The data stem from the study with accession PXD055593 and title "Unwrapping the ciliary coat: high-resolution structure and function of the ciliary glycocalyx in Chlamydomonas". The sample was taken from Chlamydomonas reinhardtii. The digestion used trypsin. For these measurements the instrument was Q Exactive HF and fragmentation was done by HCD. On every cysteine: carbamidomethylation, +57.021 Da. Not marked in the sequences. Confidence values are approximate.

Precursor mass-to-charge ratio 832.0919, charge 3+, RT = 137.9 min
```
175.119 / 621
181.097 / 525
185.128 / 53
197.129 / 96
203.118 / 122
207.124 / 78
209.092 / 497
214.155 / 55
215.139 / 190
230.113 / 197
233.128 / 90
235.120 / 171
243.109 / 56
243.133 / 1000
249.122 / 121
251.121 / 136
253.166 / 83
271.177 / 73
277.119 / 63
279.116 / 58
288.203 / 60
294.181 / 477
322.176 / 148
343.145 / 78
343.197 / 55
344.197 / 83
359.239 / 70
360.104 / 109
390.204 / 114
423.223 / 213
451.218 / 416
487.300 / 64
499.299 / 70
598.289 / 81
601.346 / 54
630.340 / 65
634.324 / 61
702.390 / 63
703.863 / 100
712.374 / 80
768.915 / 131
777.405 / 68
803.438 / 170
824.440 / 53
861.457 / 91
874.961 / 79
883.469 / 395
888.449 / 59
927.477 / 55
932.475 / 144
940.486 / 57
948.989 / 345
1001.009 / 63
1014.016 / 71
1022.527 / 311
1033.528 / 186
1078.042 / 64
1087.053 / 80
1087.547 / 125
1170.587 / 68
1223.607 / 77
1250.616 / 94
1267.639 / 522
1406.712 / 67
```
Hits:
  (-17.03)-QPLEFMTQIRPHTETTNQALR 99%
Chemical formula: C108H172N32O34S
Theoretical neutral mass: 2493.2434 Da
Precursor mass error: +4.2 ppm
Explained intensity: 88%
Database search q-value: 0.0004
Protein match: Uncharacterized protein (CHLRE_02g144450v5, A8J0T8)
Observed mass: 2493.254 Da
Annotated peaks:
* 175.119 = y1 +R
* 288.203 = y2 +L
* 359.239 = y3 +A
* 487.300 = y4 +Q
* 601.346 = y5 +N
* 702.390 = y6 +T
* 803.438 = y7 +T
* 932.475 = y8 +E
* 1033.528 = y9 +T
* 1170.587 = y10 +H
* 1267.639 = y11 +P
* 634.324 = y11^2+
* 712.374 = y12^2+ +R
* 768.915 = y13^2+ +I
* 883.469 = y15^2+ +TQ
* 948.989 = y16^2+ +M
* 1022.527 = y17^2+ +F
* 1087.053 = y18^2+ +E
* 209.092 = b2 +(-17.03)-QP
* 322.176 = b3 +L
* 451.218 = b4 +E
* 598.289 = b5 +F
* 271.177 = y2-NH3
* 1250.616 = y11-NH3
* 1406.712 = y12-NH3
* 703.863 = y12-NH3^2+
* 824.440 = y14-NH3^2+
* 874.961 = y15-NH3^2+
* 1014.016 = y17-NH3^2+
* 1078.042 = y18-H2O^2+
* 181.097 = a2
* 294.181 = a3
* 423.223 = a4
* 185.128 = int AL
* 207.124 = int PH-CO
* 215.139 = int LE-CO
* 230.113 = int TQ
* 235.120 = int PH
* 243.109 = int NQ
* 243.133 = int LE
* 249.122 = int EF-CO
* 251.121 = int FM-CO
* 277.119 = int EF
* 279.116 = int FM
* 343.197 = int TQI
* 390.204 = int LEF
* 499.299 = int TQIR
* 1087.547 = y18^2+ M+1